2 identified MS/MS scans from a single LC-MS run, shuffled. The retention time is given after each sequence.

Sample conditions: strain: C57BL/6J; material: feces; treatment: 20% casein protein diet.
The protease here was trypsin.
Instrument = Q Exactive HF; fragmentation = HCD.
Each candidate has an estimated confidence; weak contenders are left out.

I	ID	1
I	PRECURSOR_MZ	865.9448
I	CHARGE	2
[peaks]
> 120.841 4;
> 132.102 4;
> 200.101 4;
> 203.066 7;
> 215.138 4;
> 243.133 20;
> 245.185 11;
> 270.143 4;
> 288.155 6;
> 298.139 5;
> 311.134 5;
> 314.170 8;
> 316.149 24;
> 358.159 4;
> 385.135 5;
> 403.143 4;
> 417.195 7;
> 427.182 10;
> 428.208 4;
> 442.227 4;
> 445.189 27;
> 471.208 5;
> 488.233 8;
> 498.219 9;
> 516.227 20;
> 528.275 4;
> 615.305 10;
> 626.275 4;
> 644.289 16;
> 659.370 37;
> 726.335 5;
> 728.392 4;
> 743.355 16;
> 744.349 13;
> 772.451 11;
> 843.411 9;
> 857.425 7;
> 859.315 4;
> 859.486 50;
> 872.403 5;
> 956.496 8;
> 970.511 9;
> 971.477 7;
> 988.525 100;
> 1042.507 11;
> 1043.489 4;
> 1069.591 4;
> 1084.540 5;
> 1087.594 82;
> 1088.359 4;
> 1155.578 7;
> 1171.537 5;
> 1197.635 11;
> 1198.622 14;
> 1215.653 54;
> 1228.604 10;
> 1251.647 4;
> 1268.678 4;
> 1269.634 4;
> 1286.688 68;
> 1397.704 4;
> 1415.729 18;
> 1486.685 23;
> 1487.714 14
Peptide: SDLEAQVESLREELL
Assignment confidence: confident
Fragment ions:
| m/z | ion |
|---|---|
| 132.102 | y1 |
| 200.101 | int(AQ) |
| 203.066 | b2 |
| 215.138 | int(LE-28) |
| 243.133 | int(LE) |
| 245.185 | y2 |
| 288.155 | a3 |
| 298.139 | b3-18 |
| 314.170 | int(LEA) |
| 316.149 | b3 |
| 358.159 | int(DLE) |
| 417.195 | a4 |
| 427.182 | b4-18 |
| 442.227 | int(LEAQ) |
| 445.189 | b4 |
| 488.233 | a5 |
| 498.219 | b5-18 |
| 516.227 | b5 |
| 528.275 | int(LREE) |
| 626.275 | b6-18 |
| 644.289 | b6 |
| 659.370 | y5 |
| 726.335 | b7-17 |
| 743.355 | b7 |
| 772.451 | y6 |
| 857.425 | precursor-17(2+) |
| 859.486 | y7 |
| 872.403 | b8 |
| 970.511 | y8-18 |
| 988.525 | y8 |
| 1069.591 | y9-18 |
| 1087.594 | y9 |
| 1197.635 | y10-18 |
| 1198.622 | y10-17 |
| 1215.653 | y10 |
| 1228.604 | b11 |
| 1268.678 | y11-18 |
| 1286.688 | y11 |
| 1415.729 | y12 |
| 1486.685 | b13 |
RT (min): 116.9

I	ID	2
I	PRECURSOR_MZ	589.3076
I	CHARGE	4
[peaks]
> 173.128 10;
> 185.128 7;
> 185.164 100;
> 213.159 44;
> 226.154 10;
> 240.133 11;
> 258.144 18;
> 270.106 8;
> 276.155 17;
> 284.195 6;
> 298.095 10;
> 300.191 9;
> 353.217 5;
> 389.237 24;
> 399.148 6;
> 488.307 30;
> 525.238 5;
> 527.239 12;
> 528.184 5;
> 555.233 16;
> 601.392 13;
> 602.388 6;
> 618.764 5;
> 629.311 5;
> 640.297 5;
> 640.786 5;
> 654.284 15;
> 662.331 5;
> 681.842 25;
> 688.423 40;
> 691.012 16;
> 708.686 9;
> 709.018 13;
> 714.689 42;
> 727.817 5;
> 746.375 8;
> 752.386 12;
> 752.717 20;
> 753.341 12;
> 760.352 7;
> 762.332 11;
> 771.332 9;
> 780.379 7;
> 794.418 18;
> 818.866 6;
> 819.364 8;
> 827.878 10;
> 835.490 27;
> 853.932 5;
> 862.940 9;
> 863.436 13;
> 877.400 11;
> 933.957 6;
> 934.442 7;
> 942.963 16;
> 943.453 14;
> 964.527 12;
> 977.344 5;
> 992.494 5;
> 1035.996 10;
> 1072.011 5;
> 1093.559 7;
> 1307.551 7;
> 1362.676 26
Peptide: VLASVC(+57.02)HPKPGDEEFSIVLEK
Assignment confidence: confident
Fragment ions:
| m/z | ion |
|---|---|
| 185.128 | int(LA) |
| 185.164 | a2 |
| 213.159 | b2 |
| 226.154 | int(PK) |
| 258.144 | y2-18 |
| 270.106 | int(PGD) |
| 276.155 | y2 |
| 284.195 | b3 |
| 298.095 | int(C(+57.02)H) |
| 300.191 | int(SIV) |
| 353.217 | b4-18 |
| 389.237 | y3 |
| 399.148 | int(PGDE) |
| 488.307 | y4 |
| 601.392 | y5 |
| 681.842 | y12(2+) |
| 688.423 | y6 |
| 691.012 | y18(3+) |
| 714.689 | y19(3+) |
| 752.386 | y20(3+) |
| 752.717 | y20(3+)+i |
| 760.352 | b14(2+) |
| 794.418 | y14(2+) |
| 835.490 | y7 |
| 853.932 | y15-18(2+) |
| 862.940 | y15(2+) |
| 863.436 | y15(2+)+i |
| 877.400 | b16(2+) |
| 933.957 | b17(2+) |
| 934.442 | y16-17(2+) |
| 942.963 | y16(2+) |
| 964.527 | y8 |
| 992.494 | y17(2+) |
| 1035.996 | y18(2+) |
| 1093.559 | y9 |
| 1362.676 | y12 |
RT (min): 111.4